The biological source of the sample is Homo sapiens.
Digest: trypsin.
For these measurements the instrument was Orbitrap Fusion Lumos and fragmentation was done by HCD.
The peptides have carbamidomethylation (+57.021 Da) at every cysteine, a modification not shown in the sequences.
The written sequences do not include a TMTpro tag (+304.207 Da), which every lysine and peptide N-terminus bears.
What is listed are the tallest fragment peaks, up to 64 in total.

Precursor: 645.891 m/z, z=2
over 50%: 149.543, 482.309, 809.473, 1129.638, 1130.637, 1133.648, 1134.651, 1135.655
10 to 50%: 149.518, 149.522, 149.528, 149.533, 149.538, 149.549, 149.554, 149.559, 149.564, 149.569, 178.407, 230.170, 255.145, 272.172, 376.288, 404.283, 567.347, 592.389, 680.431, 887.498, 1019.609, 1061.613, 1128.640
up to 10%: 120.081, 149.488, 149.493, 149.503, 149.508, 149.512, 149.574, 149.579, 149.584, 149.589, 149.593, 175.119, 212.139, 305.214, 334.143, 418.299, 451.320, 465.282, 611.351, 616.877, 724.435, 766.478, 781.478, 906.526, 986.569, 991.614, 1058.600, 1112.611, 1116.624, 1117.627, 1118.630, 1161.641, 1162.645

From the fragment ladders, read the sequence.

The uncharged mass of the precursor at m/z 645.891 (2+) is 1289.767 Da.

y series read C-terminus first; origin at water plus a proton (19.018):
y1 175.119: +156.101 = R
y2 272.172: +97.053 = P
y4 482.309: +210.137 = a gap that could be L/I + P
y5 611.351: +129.042 = E
y6 724.435: +113.084 = L/I
y7 887.498: +163.063 = Y
The gap from the last y ion to the whole peptide (MH+) is 403.28, which corresponds to V with the terminal +304.21

The b ions, taken from the N-terminus, build up from a proton (1.007):
b1 404.283: +403.276 = V with the terminal +304.21
b2 567.347: +163.064 = Y
b3 680.431: +113.084 = L/I
b4 809.473: +129.042 = E
b5 906.526: +97.053 = P
b6 1019.609: +113.083 = L/I
The last b ion falls 253.16 short of MH+ minus water, which corresponds to a gap that could be P + R

The matching peptide is VYLEPLPR; 1289.767 Da is its calculated mass. Note that the steps do not separate L from I.

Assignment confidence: 99%
Labelled peaks: 175.119: y1, 255.145: y2-NH3, 272.172: y2, 305.214: tag ion, 376.288: a1, 404.283: b1, 465.282: y4-NH3, 482.309: y4, 567.347: b2, 611.351: y5, 680.431: b3, 724.435: y6, 781.478: a4, 809.473: b4, 887.498: y7, 906.526: b5, 991.614: a6, 1019.609: b6